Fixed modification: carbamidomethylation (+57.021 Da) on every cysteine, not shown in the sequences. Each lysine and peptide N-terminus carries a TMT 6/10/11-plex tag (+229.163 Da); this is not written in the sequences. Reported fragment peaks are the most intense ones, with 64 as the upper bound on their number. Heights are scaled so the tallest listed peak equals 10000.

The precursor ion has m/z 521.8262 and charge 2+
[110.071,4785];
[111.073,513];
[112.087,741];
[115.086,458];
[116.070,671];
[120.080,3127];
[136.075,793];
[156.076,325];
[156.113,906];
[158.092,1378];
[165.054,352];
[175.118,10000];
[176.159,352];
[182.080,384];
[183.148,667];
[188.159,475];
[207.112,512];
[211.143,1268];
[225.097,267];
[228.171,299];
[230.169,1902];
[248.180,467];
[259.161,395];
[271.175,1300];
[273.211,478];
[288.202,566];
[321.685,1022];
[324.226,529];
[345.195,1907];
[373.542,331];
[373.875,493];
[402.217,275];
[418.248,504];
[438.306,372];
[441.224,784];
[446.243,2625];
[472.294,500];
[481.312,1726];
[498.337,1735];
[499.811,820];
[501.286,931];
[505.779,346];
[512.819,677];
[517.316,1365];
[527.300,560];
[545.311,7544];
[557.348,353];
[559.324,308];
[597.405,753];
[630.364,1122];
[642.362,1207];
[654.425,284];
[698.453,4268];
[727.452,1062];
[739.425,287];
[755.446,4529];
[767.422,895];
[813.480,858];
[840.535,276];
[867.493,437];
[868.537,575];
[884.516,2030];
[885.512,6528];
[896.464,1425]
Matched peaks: 175.118 -> y(1)+ | 288.202 -> y(2)+ | 498.337 -> y(4)+ | 597.405 -> y(5)+ | 698.453 -> y(6)+ | 345.195 -> b(1)+ | 446.243 -> b(2)+ | 545.311 -> b(3)+ | 642.362 -> b(4)+ | 755.446 -> b(5)+ | 868.537 -> b(6)+ | 158.092 -> y(1)-NH3+ | 271.175 -> y(2)-NH3+ | 481.312 -> y(4)-NH3+ | 527.300 -> b(3)-H2O+ | 418.248 -> a(2)+ | 517.316 -> a(3)+ | 727.452 -> a(5)+ | 840.535 -> a(6)+ | 512.819 -> precursor-H2O++ | 183.148 -> internal PL-CO | 211.143 -> internal PL | 324.226 -> internal PLL | 112.087 -> imm(R-NH3) | 230.169 -> tag ion
Top hit: DTVPLLR - very high, 99%
Molecular formula: C44[13C]4H84N11[15N]O13
Theoretical neutral mass: 1041.6385 Da
Error: -0.7 ppm
Matched intensity: 58%
Source protein: Vacuolar protein sorting-associated protein 53 homolog (NEMVEDRAFT_v1g115608, A7SEW1)
Residues: 598-604
Neutral mass: 1041.638 Da

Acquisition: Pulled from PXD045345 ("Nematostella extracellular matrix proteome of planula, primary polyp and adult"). This one is from Nematostella vectensis. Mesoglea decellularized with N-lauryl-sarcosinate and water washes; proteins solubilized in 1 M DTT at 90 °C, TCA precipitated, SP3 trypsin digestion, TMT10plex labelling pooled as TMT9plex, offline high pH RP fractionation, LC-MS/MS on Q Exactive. Sample details: material: decellularized mesoglea (extracellular matrix). enzyme=trypsin. The instrument used was Q Exactive.